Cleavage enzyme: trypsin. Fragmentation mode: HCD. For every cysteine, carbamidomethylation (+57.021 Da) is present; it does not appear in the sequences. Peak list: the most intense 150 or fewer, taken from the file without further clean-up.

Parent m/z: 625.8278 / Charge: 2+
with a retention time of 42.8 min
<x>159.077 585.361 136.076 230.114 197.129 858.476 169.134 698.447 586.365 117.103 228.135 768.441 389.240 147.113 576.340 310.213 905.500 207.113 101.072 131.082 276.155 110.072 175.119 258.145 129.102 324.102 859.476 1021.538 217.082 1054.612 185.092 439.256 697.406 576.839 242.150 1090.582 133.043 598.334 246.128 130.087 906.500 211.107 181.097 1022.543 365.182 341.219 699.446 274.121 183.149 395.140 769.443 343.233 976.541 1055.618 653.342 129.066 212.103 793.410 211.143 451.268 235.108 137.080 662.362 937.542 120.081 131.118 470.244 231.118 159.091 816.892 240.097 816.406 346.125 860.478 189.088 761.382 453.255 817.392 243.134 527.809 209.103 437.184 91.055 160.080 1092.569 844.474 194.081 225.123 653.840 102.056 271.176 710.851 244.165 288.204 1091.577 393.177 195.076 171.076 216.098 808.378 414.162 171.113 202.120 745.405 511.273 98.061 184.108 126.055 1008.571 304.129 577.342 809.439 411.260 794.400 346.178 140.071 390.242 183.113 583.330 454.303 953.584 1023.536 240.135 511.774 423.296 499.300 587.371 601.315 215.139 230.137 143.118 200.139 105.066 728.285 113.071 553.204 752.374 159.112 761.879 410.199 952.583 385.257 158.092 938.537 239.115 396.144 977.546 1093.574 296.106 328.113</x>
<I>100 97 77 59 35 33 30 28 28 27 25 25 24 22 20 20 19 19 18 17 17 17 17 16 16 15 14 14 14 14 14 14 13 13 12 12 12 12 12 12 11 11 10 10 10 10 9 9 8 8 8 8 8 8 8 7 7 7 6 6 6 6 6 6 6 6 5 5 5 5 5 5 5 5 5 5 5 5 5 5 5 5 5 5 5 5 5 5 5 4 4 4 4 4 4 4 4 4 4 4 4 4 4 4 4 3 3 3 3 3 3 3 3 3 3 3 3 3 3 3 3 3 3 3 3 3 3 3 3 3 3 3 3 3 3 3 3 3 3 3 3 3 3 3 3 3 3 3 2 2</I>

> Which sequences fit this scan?
TGAYCIPVIEK, 99%

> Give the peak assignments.
159.077 is b(2) | 585.361 is y(5) | 136.076 is imm(Y) | 230.114 is b(3) | 197.129 is PV internal | 858.476 is y(7) | 169.134 is PV-CO internal | 698.447 is y(6) | 586.365 is y(5) iso1 | 389.240 is y(3) | 147.113 is y(1) | 310.213 is IPV internal | 207.113 is AY-CO internal | 101.072 is GA-CO internal | 131.082 is a(2) | 276.155 is y(2) | 258.145 is y(2)-H2O | 129.102 is y(1)-H2O | 324.102 is YC internal | 859.476 is y(7) iso1 | 1021.538 is y(8) | 439.256 is PVIE internal | 133.043 is imm(C(cam)) | 246.128 is CI-CO internal | 130.087 is y(1)-NH3 | 1022.543 is y(8) iso1 | 365.182 is a(4) | 699.446 is y(6) iso1 | 274.121 is CI internal | 183.149 is IP-CO internal | 395.140 is AYC internal | 129.066 is GA internal | 212.103 is b(3)-H2O | 211.143 is IP internal | 235.108 is AY internal | 137.080 is imm(Y) iso1 | 470.244 is CIPV internal | 231.118 is b(3) iso1 | 860.478 is y(7) iso2 | 243.134 is IE internal | 437.184 is YCI internal | 160.080 is b(2) iso1 | 1092.569 is y(9) | 225.123 is IE-H2O internal | 102.056 is imm(E) | 393.177 is b(4) | 202.120 is a(3) | 511.273 is y(8)++ | 390.242 is y(3) iso1 | 511.774 is y(8)++ iso1 | 423.296 is IPVI internal | 587.371 is y(5) iso2 | 215.139 is IE-CO internal | 553.204 is b(5) | 396.144 is AYC internal iso1 | 1093.574 is y(9) iso1 | 296.106 is YC-CO internal
Probably mixed in: VQQTDSQNAHAVFYLR (3+), giving 175.119 is y(1) | 228.135 is b(2) | 288.204 is y(2) | 451.268 is y(3) | 598.334 is y(4) | 697.406 is y(5) | 768.441 is y(6) | 905.500 is y(7) | 976.541 is y(8) | 1090.582 is y(9)